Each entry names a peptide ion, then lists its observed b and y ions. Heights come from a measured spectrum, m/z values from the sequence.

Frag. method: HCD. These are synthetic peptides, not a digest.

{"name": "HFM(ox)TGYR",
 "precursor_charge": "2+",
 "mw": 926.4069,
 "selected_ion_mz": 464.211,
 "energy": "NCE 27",
 "peak_list": [[175.1190, 28, "y1"], [285.1346, 99, "b2"], [395.2037, 9, "y3"], [395.6812, 13, "y6(2+)"], [496.2514, 30, "y4"], [643.2868, 86, "y5"], [753.3025, 7, "b6"], [790.3552, 100, "y6"]]}

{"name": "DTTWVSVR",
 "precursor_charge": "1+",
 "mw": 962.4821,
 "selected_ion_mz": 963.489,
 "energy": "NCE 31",
 "peak_list": [[175.1190, 54, "y1"], [318.1296, 8, "b3"], [361.2194, 6, "y3"], [504.2089, 21, "b4"], [603.2773, 10, "b5"], [646.3671, 9, "y5"], [848.4625, 100, "y7"]]}

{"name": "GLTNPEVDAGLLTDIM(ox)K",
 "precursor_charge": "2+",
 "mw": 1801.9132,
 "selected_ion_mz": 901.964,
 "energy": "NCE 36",
 "peak_list": [[147.1128, 18, "y1"], [171.1128, 100, "b2"], [272.1605, 49, "b3"], [294.1482, 95, "y2"], [386.2034, 9, "b4"], [407.2323, 51, "y3"], [483.2562, 6, "b5"], [522.2592, 40, "y4"], [612.2988, 3, "b6"], [623.3069, 58, "y5"], [709.3658, 8, "y13(2+)"], [711.3672, 4, "b7"], [736.3909, 36, "y6"], [849.4750, 13, "y7"], [906.4965, 36, "y8"], [977.5336, 28, "y9"], [1092.5605, 33, "y10"], [1191.6289, 20, "y11"], [1320.6715, 7, "y12"], [1417.7244, 20, "y13"]]}

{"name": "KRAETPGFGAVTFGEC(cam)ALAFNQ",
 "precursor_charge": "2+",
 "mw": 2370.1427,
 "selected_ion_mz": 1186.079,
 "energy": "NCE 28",
 "peak_list": [[147.0764, 18, "y1"], [261.1194, 25, "y2"], [285.2033, 5, "b2"], [408.1878, 13, "y3"], [479.2249, 12, "y4"], [485.2831, 11, "b4"], [586.3307, 25, "b5"], [592.3090, 8, "y5"], [740.4050, 6, "b7"], [774.8939, 5, "b15(2+)"], [887.4734, 11, "b8"], [890.4278, 23, "b17(2+)"], [944.4948, 5, "b9"], [946.9698, 70, "b18(2+)"], [982.4883, 100, "b19(2+)"], [1009.4407, 9, "y9"], [1015.5320, 13, "b10"], [1056.0226, 70, "b20(2+)"], [1113.0441, 82, "b21(2+)"], [1114.6003, 31, "b11"], [1122.0311, 13, "y21(2+)"], [1215.6481, 8, "b12"], [1257.5569, 10, "y11"], [1362.7164, 12, "b13"]]}

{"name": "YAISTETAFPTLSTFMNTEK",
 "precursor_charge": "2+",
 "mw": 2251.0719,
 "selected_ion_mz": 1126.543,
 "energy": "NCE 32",
 "peak_list": [[147.1128, 3, "y1"], [235.1077, 39, "b2"], [276.1554, 2, "y2"], [348.1918, 8, "b3"], [377.2031, 5, "y3"], [435.2238, 6, "b4"], [491.2460, 15, "y4"], [586.2868, 1, "y10(2+)"], [622.2865, 16, "y5"], [634.8132, 1, "y11(2+)"], [665.3141, 3, "b6"], [708.3474, 2, "y12(2+)"], [766.3618, 1, "b7"], [769.3549, 14, "y6"], [837.3989, 3, "b8"], [870.4026, 12, "y7"], [957.4346, 26, "y8"], [984.4673, 2, "b9"], [1070.5187, 6, "y9"], [1171.5664, 7, "y10"], [1268.6191, 100, "y11"], [1415.6875, 31, "y12"], [1486.7246, 14, "y13"], [1587.7723, 16, "y14"], [1716.8149, 7, "y15"], [1817.8625, 4, "y16"], [1904.8947, 2, "y17"]]}

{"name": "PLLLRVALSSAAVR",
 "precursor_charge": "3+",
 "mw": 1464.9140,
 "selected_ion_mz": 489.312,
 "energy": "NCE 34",
 "peak_list": [[175.1190, 26, "y1"], [211.1441, 13, "b2"], [274.1874, 2, "y2"], [297.2103, 4, "b5(2+)"], [324.2282, 2, "b3"], [345.2245, 4, "y3"], [346.7445, 2, "b6(2+)"], [382.2631, 6, "b7(2+)"], [416.2616, 6, "y4"], [438.8051, 2, "b8(2+)"], [503.2936, 8, "y5"], [515.3118, 5, "y10(2+)"], [571.8538, 18, "y11(2+)"], [590.3256, 15, "y6"], [628.3959, 100, "y12(2+)"], [684.9379, 78, "y13(2+)"], [703.4097, 5, "y7"], [763.5189, 4, "b7"], [774.4468, 3, "y8"], [873.5153, 5, "y9"], [876.6029, 1, "b8"]]}

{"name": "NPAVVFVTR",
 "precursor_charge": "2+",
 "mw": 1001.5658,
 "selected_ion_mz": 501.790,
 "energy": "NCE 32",
 "peak_list": [[175.1190, 13, "y1"], [212.1030, 61, "b2"], [276.1666, 8, "y2"], [283.1401, 36, "b3"], [375.2350, 16, "y3"], [382.2085, 12, "b4"], [444.7687, 23, "y8(2+)"], [481.2769, 2, "b5"], [522.3035, 96, "y4"], [621.3719, 100, "y5"], [720.4403, 78, "y6"], [791.4774, 41, "y7"], [888.5302, 3, "y8"]]}